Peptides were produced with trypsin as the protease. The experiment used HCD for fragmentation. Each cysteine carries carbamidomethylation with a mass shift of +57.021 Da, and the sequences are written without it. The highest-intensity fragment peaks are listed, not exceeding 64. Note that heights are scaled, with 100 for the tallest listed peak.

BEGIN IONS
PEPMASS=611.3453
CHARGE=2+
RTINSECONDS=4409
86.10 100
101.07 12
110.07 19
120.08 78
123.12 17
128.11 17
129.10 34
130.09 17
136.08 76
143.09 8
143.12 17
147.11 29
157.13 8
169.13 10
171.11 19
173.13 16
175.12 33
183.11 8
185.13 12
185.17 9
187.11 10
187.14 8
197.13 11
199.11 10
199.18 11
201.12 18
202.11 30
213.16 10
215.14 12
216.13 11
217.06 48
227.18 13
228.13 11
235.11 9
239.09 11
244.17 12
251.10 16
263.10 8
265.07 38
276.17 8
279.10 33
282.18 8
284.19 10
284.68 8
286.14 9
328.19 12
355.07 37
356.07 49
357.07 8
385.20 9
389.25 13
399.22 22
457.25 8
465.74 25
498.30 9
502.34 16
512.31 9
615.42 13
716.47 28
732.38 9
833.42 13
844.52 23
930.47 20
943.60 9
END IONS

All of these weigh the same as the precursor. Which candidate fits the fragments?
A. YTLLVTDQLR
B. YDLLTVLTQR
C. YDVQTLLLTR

The answer is C, YDVQTLLLTR. Ion matches (b and y): 1 for A, 3 for B and 9 for C.

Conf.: high
Assigned peaks:
ion	m/z
immonium L/I	86.10
immonium Q	101.07
immonium Y	136.08
y1	175.12
a2	251.10
y2	276.17
b2	279.10
y3	389.25
y4	502.34
y5	615.42
y6	716.47
y7	844.52
y8	943.60